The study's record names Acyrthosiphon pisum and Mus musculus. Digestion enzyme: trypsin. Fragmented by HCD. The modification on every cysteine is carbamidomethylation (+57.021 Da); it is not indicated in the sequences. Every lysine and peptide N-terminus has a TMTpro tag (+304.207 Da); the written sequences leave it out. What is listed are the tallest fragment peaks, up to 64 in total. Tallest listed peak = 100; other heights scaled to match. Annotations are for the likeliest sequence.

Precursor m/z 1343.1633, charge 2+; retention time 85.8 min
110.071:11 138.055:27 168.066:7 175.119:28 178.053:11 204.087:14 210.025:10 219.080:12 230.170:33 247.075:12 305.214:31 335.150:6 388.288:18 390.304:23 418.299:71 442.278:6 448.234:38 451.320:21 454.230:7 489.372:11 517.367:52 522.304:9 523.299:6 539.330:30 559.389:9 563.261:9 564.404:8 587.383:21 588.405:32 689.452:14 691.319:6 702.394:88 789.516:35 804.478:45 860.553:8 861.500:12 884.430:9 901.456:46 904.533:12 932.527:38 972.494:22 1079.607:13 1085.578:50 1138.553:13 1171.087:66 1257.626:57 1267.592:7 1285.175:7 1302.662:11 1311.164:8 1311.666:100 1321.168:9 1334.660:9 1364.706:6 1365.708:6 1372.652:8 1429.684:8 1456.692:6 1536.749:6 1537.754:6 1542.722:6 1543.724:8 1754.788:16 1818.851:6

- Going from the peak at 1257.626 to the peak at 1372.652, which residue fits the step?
  The spacing of 115.026 matches aspartate (D), whose residue mass is 115.027.

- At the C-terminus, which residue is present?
  Arginine, i.e. R.

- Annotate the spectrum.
  y1 +R: 175.119
y2 +C: 335.150
y3 +I: 448.234
y4 +D: 563.261
y5 +Q: 691.319
y7 +PL: 901.456
y8 +A: 972.494
y9 +I: 1085.578
y11 +GD: 1257.626
y12 +D: 1372.652
b1 +L: 418.299
b2 +V: 517.367
b3 +A: 588.405
b4 +T: 689.452
b5 +D: 804.478
b6 +G: 861.500
b8 +AF: 1079.607
y7-17: 884.430
y14-64: 1542.722
b11-64: 1364.706
b13-64: 1536.749
a1: 390.304
a2: 489.372
parent-64^2: 1311.164
parent-17^2: 1334.660
internal PLQD: 454.230
tag ion: 305.214
b11-64 M+1: 1365.708
b13-64 M+1: 1537.754
y14-64 M+1: 1543.724

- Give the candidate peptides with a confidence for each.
  LVATDGAFSM[+15.9949]DGDIAPLQDICR (99%)

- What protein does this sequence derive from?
  2-amino-3-ketobutyrate coenzyme A ligase, mitochondrial (Gcat, O88986, Mus musculus), residues 195 to 216.

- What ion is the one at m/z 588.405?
  m/z 588.405 is b3: the first 3 residues (LVA), charge 1+.